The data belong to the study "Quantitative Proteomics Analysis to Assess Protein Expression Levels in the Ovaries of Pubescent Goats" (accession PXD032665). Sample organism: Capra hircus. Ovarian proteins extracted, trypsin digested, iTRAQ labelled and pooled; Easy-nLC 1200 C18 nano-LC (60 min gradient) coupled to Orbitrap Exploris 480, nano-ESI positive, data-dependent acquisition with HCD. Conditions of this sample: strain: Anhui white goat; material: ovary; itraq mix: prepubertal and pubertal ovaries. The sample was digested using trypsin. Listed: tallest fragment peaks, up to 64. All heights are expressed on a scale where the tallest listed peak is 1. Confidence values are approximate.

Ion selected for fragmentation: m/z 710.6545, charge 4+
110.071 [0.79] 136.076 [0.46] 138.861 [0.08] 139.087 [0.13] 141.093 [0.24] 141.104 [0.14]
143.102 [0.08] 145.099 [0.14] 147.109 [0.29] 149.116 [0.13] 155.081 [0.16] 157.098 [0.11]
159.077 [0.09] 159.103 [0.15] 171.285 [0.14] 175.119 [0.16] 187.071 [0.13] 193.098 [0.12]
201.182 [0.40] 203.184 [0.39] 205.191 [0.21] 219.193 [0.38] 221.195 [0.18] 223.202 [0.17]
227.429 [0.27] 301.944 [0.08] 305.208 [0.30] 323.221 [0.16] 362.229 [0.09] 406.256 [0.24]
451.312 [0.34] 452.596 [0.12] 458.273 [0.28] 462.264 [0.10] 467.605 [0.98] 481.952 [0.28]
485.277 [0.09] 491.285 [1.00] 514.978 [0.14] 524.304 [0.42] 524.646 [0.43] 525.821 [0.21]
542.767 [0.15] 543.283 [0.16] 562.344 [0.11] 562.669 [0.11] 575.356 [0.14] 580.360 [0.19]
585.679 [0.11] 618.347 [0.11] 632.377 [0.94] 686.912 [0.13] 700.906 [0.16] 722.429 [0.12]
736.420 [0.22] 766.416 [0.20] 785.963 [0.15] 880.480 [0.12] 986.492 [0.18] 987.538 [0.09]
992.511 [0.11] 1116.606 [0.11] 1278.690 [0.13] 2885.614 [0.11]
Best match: [iTRAQ8plex]-TPDK[iTRAQ8plex]VNHAVLAVGYGEEK[iTRAQ8plex] - 0.99
PTMs: an iTRAQ 8-plex tag on the N-terminus, an iTRAQ 8-plex tag on K4 and an iTRAQ 8-plex tag on K18
Mass error: -4.2 ppm
Intensity explained: 52%
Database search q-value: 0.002
Observed mass: 2838.589 Da
Stretches of unproven order: P2-D3, L10-A11, G13-Y14, G15-E16
Ions assigned:
b8^3	491.285
b7^3	467.605
b6^2	632.377
H immonium	110.071
Y immonium	136.076
b9^3	524.304
y1	451.312
cleaved tag	305.208
b1	406.256
b8^2	736.420
b4^2	525.821
y4	766.416
y2	580.360
y6	986.492
b7^2	700.906
y7^2	543.283
b9^2	785.963
b5^2	575.356
int(GE)	187.071
b11^3	585.679
b3	618.347
y2-H2O	562.344
int(GE-CO)	159.077